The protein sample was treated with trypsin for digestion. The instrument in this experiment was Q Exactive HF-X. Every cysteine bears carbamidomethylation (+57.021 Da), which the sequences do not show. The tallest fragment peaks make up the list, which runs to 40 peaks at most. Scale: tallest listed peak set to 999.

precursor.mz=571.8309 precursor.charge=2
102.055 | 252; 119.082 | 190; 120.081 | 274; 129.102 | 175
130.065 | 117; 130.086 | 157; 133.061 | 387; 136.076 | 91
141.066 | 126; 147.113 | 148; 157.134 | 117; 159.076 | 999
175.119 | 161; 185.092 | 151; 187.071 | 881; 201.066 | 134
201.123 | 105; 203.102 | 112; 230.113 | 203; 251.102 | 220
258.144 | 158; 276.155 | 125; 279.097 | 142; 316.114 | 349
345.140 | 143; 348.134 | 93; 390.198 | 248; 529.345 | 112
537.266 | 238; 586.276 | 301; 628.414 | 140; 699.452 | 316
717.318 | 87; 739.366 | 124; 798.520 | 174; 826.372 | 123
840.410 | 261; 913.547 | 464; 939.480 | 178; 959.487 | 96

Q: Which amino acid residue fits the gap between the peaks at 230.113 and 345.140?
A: A gap of 115.027 fits aspartate (D), residue mass 115.027.

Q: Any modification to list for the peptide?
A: None.

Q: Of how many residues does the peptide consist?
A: Length: 10 residues.

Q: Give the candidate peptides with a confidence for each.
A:
#1 TQDVAVLQLR, 0.99

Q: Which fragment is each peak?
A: 175.12 = y1; 230.11 = b2; 345.14 = b3; 529.35 = y4; 628.41 = y5; 699.45 = y6; 798.52 = y7; 913.55 = y8

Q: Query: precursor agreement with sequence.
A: m/z (calc) = 571.8300; error = +1.5 ppm.